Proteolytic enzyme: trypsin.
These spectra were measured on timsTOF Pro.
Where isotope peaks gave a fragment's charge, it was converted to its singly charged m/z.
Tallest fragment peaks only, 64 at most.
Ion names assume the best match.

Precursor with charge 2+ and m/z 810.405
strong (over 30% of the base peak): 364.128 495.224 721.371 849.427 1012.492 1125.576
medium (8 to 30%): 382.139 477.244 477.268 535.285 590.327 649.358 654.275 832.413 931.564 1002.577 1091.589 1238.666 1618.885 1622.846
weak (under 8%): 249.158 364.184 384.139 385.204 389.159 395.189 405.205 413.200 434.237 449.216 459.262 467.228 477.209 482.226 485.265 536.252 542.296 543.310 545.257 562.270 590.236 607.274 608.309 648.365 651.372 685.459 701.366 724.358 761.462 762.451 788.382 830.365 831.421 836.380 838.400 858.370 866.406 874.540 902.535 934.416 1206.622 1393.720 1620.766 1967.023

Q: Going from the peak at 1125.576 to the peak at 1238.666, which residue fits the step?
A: The match is leucine or isoleucine (L/I): gap 113.090, residue mass 113.084.

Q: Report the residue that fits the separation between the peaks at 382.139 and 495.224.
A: Here the gap is 113.085, a match for leucine or isoleucine (L/I) with its residue mass of 113.084.

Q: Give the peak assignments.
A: 477.24 y4; 590.33 y5; 721.37 y6; 849.43 y7; 1012.49 y8; 1125.58 y9; 1238.67 y10; 701.37 y11^2+; 382.14 b3; 495.22 b4; 608.31 b5; 832.41 y7-17; 364.13 b3-18; 477.21 b4-18; 467.23 a4; 364.18 int(SYL); 477.27 int(SYLL); 536.25 int(LYQM)

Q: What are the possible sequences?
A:
1) MSYLLYQMLC(cam)GIK | 99%

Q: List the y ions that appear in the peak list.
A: y4, y5, y6, y7, y8, y9, y10 and y11.

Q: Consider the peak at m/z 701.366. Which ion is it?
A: Peak at m/z 701.366, assigned y11^2+: the last 11 residues (YLLYQMLCGIK), charge 2+.

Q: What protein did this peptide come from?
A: Mitogen-activated protein kinase 8 (Mapk8, Q91Y86), residues 128 to 140 (shared; other genes: 2).

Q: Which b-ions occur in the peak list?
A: b3, b4 and b5.